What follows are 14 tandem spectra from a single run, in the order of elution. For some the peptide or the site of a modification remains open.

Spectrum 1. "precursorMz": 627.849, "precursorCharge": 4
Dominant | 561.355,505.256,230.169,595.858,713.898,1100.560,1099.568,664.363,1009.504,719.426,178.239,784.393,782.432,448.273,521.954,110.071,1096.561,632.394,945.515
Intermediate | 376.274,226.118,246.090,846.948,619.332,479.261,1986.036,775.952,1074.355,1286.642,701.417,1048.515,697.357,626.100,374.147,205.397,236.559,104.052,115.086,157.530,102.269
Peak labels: y10++ (664.363) | y11++ (713.898) | y12++ (782.432) | y12+++ (521.954) | y13++ (846.948) | b2 (448.273) | b3 (561.355) | b4 (632.394) | b5 (719.426) | b7 (945.515) | b5-H2O (701.417) | Imm-H (110.071) | intact tag (230.169)
Top candidate: [TMT6plex]-AFLASPEHVNRPINGN[Deamidated]GK[TMT6plex]Q - 65% or [TMT6plex]-AFLASPEHVNRPINGNGK[TMT6plex]Q[Deamidated] - 15% or [TMT6plex]-AFLASPEHVNRPIN[Deamidated]GNGK[TMT6plex]Q - 5% or another sequence or form - 15%

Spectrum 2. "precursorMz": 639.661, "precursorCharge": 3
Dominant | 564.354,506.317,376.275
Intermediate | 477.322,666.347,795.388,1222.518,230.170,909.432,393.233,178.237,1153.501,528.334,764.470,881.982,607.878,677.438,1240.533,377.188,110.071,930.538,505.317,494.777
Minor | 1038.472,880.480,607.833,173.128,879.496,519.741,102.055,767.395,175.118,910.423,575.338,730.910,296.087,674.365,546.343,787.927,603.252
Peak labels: y1 (376.275) | y2 (477.322) | y3 (564.354) | y4 (677.438) | y5 (764.470) | y6 (879.496) | b1 (393.233) | b2 (506.317) | b3 (666.347) | b4 (795.388) | b5 (909.432) | b6 (1038.472) | b7 (1153.501) | b8 (1240.533) | y3-H2O (546.343) | b8-H2O (1222.518) | a4 (767.395) | Imm-E (102.055) | intact tag (230.170)
Top candidate: [TMT6plex]-YIC[Carbamidomethyl]ENQ[Deamidated]DSISTK[TMT6plex] - 60% or [TMT6plex]-YIC[Carbamidomethyl]EN[Deamidated]QDSISTK[TMT6plex] - 40%

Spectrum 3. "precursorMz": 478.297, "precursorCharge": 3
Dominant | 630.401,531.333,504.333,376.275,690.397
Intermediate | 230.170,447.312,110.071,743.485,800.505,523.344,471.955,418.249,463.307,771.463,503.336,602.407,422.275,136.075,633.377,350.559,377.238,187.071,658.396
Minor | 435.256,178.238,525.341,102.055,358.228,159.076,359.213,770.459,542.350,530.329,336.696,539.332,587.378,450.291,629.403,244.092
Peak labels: y1 (376.275) | y2 (447.312) | y3 (504.333) | y4 (633.377) | y5 (690.397) | b2 (418.249) | b3 (531.333) | b4 (630.401) | b5 (743.485) | b6 (800.505) | y5-H2O++ (336.696) | a3 (503.336) | a4 (602.407) | internal GE-CO (159.076) | internal GE (187.071) | internal GEG (244.092) | Imm-E (102.055) | intact tag (230.170)
Top candidate: [TMT6plex]-STLVLGEGAK[TMT6plex] - 99%

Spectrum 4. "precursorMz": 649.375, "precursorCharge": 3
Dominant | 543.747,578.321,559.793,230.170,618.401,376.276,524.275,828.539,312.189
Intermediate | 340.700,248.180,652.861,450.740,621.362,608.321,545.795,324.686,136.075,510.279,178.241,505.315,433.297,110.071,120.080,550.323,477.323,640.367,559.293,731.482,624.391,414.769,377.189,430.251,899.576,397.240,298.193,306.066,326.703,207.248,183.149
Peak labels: y1 (376.276) | y2 (505.315) | y3 (618.401) | y4 (731.482) | y5 (828.539) | y5++ (414.769) | y6 (899.576) | b5++ (450.740) | b6++ (524.275) | b7++ (559.793) | b8++ (608.321) | Imm-F (120.080) | intact tag (230.170)
Top candidate: [TMT6plex]-RQ[Deamidated]QEQFAPILEK[TMT6plex] - 50% or [TMT6plex]-RQQ[Deamidated]EQFAPILEK[TMT6plex] - 30% or [TMT6plex]-RQQEQ[Deamidated]FAPILEK[TMT6plex] - 20%

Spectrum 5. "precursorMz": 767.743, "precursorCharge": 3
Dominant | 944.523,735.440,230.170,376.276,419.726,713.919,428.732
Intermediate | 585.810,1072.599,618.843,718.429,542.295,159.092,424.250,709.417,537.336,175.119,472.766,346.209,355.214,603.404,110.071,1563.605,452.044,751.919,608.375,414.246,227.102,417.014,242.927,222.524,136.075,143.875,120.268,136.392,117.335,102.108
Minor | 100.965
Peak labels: y1 (376.276) | y3 (603.404) | y4 (718.429) | y6 (944.523) | y6++ (472.766) | b2 (424.250) | b3 (537.336) | b4 (608.375) | b5 (709.417) | b5++ (355.214) | b6++ (428.732) | b8++ (542.295) | b9++ (585.810) | b5-H2O++ (346.209) | b6-H2O++ (419.726) | internal PE (227.102) | Imm-H (110.071) | Imm-W (159.092) | intact tag (230.170)
Top candidate: [TMT6plex]-GHLATM[Oxidation]LNSWPEDNIK[TMT6plex] with an M+1 precursor - 99%

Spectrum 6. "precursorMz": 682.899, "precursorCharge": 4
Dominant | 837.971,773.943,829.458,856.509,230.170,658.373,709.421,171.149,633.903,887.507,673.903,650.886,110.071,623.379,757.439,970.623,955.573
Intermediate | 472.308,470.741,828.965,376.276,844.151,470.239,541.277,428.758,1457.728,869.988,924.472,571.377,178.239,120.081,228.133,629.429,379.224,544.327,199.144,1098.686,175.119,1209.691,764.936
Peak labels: y1 (175.119) | y3 (629.429) | y6 (970.623) | y7 (1098.686) | y8++ (623.379) | y9++ (673.903) | y10++ (709.421) | y11++ (773.943) | y12++ (837.971) | y13++ (887.507) | y18+++ (844.151) | b2 (199.144) | b6 (856.509) | b6++ (428.758) | b7 (955.573) | y11-H2O++ (764.936) | y12-H2O++ (828.965) | y12-NH3++ (829.458) | a2 (171.149) | internal VQ (228.133) | internal NK[TMT6plex] (472.308) | internal K[TMT6plex]AD (544.327) | internal VNK[TMT6plex] (571.377) | internal NK[TMT6plex]AD (658.373) | Imm-F (120.081) | intact tag (230.170)
Top candidate: VVNK[TMT6plex]ADVVQEATFQVELPK[TMT6plex]R - 99%

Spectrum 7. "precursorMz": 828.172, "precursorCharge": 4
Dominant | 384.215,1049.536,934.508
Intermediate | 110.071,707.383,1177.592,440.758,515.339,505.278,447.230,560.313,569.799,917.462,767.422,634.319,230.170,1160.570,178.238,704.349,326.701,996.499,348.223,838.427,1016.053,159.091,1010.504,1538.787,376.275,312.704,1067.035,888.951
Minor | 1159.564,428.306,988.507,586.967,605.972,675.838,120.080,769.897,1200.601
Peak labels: y4 (447.230) | y5 (560.313) | y6 (707.383) | y9 (934.508) | y10 (1049.536) | y11 (1177.592) | b2 (428.306) | b3 (515.339) | b4++ (326.701) | b5 (767.422) | b5++ (384.215) | b6++ (440.758) | b7++ (505.278) | b8++ (569.799) | b9++ (634.319) | b12 (1538.787) | b12++ (769.897) | b13++ (838.427) | b14++ (888.951) | b15++ (917.462) | b16++ (1010.504) | b17++ (1067.035) | y11-NH3 (1160.570) | b10-H2O++ (675.838) | b11-H2O++ (704.349) | Imm-H (110.071) | Imm-F (120.080) | Imm-W (159.091) | intact tag (230.170)
Top candidate: [TMT6plex]-VVSHDLEEETGLHTGWIQN[Deamidated]GGLFIASNR - 99%

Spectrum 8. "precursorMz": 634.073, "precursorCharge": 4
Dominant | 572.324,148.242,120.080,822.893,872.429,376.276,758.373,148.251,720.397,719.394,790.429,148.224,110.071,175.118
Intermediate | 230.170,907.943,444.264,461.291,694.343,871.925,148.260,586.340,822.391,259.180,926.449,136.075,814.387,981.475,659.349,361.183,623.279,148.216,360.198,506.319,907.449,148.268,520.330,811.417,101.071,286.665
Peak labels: y1 (175.118) | y3 (361.183) | y5 (623.279) | y13++ (822.391) | y14++ (871.925) | y15++ (907.449) | b2 (444.264) | b3 (572.324) | b4 (719.394) | b5 (790.429) | Imm-Q (101.071) | Imm-H (110.071) | Imm-F (120.080) | intact tag (230.170) | b4 iso1 (720.397) | y13++ iso1 (822.893) | y14++ iso1 (872.429) | y15++ iso1 (907.943)
Top candidate: [TMT6plex]-DVQFAVEQVLREEHFDADR with an M+1 precursor - 90%

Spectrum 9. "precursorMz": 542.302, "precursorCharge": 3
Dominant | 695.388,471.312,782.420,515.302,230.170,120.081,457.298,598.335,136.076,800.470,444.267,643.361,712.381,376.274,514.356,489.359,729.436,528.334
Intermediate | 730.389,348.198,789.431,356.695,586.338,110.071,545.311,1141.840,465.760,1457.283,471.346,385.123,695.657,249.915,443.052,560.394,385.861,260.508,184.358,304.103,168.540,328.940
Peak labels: y4 (598.335) | y5 (695.388) | y5++ (348.198) | y6 (782.420) | b2 (444.267) | b3 (515.302) | b4 (643.361) | b5 (730.389) | b5-H2O (712.381) | Imm-F (120.081) | Imm-Y (136.076) | intact tag (230.170)
Top candidate: [TMT6plex]-VN[Deamidated]AQSLSPYLFR - 98%

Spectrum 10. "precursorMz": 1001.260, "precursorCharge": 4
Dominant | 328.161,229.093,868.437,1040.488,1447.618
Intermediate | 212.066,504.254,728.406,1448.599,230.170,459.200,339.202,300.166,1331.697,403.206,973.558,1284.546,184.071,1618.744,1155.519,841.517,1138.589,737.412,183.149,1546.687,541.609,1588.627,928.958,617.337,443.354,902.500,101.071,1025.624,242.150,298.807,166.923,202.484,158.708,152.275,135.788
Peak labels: y4 (403.206) | y5 (504.254) | y6 (617.337) | y9 (868.437) | y11 (1040.488) | y12 (1155.519) | y13 (1284.546) | y14 (1447.618) | y15 (1546.687) | b2 (229.093) | b3 (328.161) | b4 (459.200) | b2-NH3 (212.066) | a3 (300.166) | internal LQ (242.150) | internal LQP (339.202) | Imm-Q (101.071) | intact tag (230.170)
Top candidate: NNVMLQPLQSDTPYK[TMT6plex]ITVIAVYEDGDGGHLTGNGR - 90%

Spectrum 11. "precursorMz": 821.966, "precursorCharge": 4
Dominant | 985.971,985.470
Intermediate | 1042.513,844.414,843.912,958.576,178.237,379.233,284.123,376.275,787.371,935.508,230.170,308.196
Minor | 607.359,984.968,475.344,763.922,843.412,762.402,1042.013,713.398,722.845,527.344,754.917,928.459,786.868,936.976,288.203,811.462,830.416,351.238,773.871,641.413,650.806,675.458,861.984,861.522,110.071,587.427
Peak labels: y1 (376.275) | y2 (475.344) | y4 (675.458) | y6 (861.522) | y7 (958.576) | b1 (587.427) | b6++ (527.344) | b7++ (607.359) | b9++ (713.398) | b10++ (763.922) | b13++ (935.508) | b10-H2O++ (754.917) | b11-H2O++ (811.462) | b12-H2O++ (861.984) | intact tag (230.170)
Top candidate: [TMT6plex]-K[TMT6plex]PGALQC[Carbamidomethyl]PDTLTELTLEPADSLVK[TMT6plex] with an M+1 precursor - 90%

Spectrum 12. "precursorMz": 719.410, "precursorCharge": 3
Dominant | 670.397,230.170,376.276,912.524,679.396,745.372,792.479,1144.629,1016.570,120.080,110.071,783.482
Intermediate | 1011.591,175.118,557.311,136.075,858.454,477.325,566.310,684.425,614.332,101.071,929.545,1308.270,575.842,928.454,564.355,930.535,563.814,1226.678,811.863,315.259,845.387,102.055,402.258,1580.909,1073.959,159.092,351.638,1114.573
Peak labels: y1 (175.118) | y4 (566.310) | y5 (679.396) | y6 (792.479) | y7 (929.545) | y8 (1016.570) | y9 (1144.629) | b3 (557.311) | b4 (670.397) | b5 (783.482) | b6 (912.524) | b7 (1011.591) | b9 (1226.678) | y9-H2O++ (563.814) | y13-H2O (1580.909) | Imm-Q (101.071) | Imm-E (102.055) | Imm-H (110.071) | Imm-F (120.080) | intact tag (230.170)
Top candidate: [TMT6plex]-TPELIEVQSHIIMFLR with an M+1 precursor - 99%

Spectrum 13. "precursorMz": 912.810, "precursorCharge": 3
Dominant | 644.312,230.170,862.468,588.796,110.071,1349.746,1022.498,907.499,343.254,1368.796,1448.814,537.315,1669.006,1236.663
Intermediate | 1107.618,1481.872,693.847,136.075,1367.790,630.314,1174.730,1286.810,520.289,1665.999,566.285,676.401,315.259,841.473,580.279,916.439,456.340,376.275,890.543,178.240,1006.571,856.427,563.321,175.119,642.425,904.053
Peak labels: y1 (175.119) | y8 (907.499) | y9 (1006.571) | y10 (1107.618) | y11 (1236.663) | y12 (1349.746) | y13 (1448.814) | b2 (563.321) | b3 (676.401) | b5 (862.468) | b6 (1022.498) | b7++ (580.279) | b8++ (644.312) | b9++ (693.847) | b12-H2O++ (856.427) | Imm-H (110.071) | Imm-Y (136.075) | intact tag (230.170)
Top candidate: [TMT6plex]-FWLADC[Carbamidomethyl]HQVLETVGLASQLYR with an M+1 precursor - 99%

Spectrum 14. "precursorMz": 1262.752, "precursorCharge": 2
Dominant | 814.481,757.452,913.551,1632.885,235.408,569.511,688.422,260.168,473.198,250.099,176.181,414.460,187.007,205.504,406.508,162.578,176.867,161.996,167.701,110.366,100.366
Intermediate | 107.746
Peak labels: y5 (688.422) | b5 (757.452) | b6 (814.481) | b7 (913.551)
Top candidate: [TMT6plex]-LLETAGVPPGVVNIVFGTGPK[TMT6plex] with an M+1 precursor - 60% or another sequence or form - 40%

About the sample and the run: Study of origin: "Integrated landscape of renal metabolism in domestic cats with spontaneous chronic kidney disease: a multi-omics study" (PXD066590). This sample is of Felis catus origin. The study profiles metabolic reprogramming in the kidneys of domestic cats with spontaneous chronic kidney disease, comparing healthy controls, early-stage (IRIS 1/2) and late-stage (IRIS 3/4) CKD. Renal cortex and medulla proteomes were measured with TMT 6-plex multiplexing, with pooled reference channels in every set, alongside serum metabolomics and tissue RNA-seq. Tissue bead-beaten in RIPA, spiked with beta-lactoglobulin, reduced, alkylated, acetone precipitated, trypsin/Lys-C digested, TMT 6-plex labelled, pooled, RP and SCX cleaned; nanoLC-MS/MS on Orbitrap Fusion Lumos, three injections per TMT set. Sample conditions: material: kidney medulla. Digestion enzyme: trypsin. The spectra were recorded on Orbitrap Fusion Lumos.